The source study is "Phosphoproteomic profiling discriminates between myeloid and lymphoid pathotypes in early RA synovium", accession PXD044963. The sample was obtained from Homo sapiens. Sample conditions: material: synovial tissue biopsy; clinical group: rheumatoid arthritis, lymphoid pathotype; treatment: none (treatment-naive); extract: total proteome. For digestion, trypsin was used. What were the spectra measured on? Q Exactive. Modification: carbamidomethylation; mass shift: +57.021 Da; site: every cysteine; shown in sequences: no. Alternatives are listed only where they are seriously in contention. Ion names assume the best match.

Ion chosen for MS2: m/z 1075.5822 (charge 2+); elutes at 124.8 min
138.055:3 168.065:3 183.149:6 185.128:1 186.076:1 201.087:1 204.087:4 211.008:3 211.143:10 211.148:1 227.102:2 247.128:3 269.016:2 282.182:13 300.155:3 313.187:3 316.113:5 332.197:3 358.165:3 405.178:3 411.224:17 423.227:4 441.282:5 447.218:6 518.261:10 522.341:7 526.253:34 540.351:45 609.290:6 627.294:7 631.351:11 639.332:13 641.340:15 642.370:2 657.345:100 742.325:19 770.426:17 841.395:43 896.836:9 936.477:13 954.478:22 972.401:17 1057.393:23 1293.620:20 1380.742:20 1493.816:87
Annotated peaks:
183.149	int LP-CO
185.128	b2+
201.087	int AE
211.143	int LP
247.128	y2+
282.182	int PLA
300.155	int ADL
313.187	b3+
316.113	int AED
411.224	int PLAE
441.282	b4+
522.341	b5-H2O+
526.253	int PLAED
540.351	b5+
627.294	int PTADLE
639.332	y6-H2O+
641.340	b12++
657.345	y6+
770.426	y7+
1380.742	b13+
1493.816	b14+
Ranking:
- LAQKVPTADLEDVLPLAEDI: strong
Error: -0.9 ppm; Matched intensity: 64%; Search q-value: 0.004; Precursor neutral mass: 2149.150 Da; Order not fixed by the main ion series: L1-A2, P6-D12, P15-E18, D19-I20